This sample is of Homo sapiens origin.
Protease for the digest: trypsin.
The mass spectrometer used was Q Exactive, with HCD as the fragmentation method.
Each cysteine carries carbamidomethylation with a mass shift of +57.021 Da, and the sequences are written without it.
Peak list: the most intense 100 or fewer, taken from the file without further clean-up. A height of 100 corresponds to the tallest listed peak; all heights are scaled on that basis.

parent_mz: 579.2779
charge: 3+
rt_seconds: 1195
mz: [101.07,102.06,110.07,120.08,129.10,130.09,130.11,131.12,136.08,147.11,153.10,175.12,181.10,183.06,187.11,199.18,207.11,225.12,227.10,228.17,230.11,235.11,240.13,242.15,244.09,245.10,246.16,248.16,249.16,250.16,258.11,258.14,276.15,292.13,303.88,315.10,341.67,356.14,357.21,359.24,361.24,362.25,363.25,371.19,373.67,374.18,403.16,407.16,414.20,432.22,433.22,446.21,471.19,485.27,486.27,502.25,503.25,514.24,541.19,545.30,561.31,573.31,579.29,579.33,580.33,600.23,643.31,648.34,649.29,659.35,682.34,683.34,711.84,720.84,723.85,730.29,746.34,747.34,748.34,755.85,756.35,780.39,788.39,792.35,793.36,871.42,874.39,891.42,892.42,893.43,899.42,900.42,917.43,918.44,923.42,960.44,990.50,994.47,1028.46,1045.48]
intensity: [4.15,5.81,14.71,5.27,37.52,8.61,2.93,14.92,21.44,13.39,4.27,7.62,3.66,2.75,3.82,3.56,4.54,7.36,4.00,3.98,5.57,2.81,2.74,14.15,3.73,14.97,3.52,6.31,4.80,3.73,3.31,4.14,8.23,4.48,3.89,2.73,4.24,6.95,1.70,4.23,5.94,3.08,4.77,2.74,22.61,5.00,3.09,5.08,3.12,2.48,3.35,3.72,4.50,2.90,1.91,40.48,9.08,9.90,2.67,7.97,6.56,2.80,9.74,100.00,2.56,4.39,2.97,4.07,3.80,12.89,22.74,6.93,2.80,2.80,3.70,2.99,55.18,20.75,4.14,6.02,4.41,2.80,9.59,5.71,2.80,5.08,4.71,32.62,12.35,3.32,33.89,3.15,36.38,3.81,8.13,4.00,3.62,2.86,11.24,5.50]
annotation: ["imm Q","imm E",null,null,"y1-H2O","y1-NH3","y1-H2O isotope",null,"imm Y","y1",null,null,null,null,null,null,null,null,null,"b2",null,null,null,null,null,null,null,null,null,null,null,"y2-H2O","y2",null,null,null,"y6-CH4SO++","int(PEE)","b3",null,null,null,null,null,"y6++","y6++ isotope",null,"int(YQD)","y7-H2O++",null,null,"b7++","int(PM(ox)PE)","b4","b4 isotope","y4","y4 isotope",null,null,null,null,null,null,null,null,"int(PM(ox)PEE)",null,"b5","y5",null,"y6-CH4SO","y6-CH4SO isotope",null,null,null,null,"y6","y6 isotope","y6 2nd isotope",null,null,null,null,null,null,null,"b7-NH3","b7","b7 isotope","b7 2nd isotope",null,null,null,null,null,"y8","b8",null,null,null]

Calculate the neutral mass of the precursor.
In daltons, 1734.812, from (m/z − 1.00728) × 3.

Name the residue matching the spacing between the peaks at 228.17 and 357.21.
The spacing comes out at 129.04. That corresponds to glutamate (E), residue mass 129.04.

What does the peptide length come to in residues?
A total of 14 residues.

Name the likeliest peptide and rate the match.
VKEQYQDVPM(ox)PEEK - almost certain, 99%

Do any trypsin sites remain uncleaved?
1 found, after K2.

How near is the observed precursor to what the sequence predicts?
The computed m/z is 579.2784; the error is therefore -0.9 ppm.